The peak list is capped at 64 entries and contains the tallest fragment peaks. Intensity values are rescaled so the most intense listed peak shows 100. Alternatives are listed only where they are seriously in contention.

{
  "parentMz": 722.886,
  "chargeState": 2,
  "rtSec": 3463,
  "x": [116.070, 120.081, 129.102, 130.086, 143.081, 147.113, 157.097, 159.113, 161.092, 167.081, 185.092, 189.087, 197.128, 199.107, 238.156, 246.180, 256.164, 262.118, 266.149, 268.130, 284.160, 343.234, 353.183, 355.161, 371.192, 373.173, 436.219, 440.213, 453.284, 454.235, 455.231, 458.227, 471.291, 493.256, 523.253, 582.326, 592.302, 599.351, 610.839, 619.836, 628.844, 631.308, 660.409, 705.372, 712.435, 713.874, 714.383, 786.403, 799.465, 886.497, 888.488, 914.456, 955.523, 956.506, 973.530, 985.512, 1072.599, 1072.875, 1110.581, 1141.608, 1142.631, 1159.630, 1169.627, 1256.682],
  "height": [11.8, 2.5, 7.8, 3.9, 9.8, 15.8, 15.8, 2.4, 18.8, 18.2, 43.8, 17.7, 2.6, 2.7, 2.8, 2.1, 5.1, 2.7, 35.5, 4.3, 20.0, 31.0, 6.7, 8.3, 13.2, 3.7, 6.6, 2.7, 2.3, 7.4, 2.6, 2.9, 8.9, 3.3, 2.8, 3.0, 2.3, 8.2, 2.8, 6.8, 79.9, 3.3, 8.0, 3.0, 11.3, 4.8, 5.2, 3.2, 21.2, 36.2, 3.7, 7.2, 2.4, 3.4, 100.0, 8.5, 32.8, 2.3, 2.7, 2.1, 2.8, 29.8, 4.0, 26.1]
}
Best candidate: STPSVSSSLQQPVK
Chance of being right: 99%
Mods: none; Molecular formula: C61H105N17O23; Monoisotopic mass: 1443.7569 Da; Share of listed intensity explained: 83%; Cleavages seen: 12 of 13; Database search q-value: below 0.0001; Residues whose order the peaks leave open: S1-T2
Assigned peaks: [(147.113, "y1"), (246.180, "y2"), (343.234, "y3"), (471.291, "y4"), (599.351, "y5"), (712.435, "y6"), (799.465, "y7"), (886.497, "y8"), (973.530, "y9"), (1072.599, "y10"), (1159.630, "y11"), (1256.682, "y12"), (628.844, "y12^2+"), (189.087, "b2"), (373.173, "b4"), (129.102, "y1-H2O"), (130.086, "y1-NH3"), (453.284, "y4-H2O"), (582.326, "y5-NH3"), (955.523, "y9-H2O"), (956.506, "y9-NH3"), (619.836, "y12-H2O^2+"), (268.130, "b3-H2O"), (355.161, "b4-H2O"), (161.092, "a2"), (713.874, "precursor-H2O^2+"), (157.097, "int(PS-CO)"), (167.081, "int(PS-H2O)"), (185.092, "int(PS)"), (197.128, "int(PV)"), (199.107, "int(TP)"), (266.149, "int(PSV-H2O)"), (284.160, "int(PSV)"), (371.192, "int(PSVS)"), (458.227, "int(PSVSS)")]

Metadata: Proteins were proteolysed with trypsin. Instrument: Orbitrap Exploris 480 (fragmentation by HCD).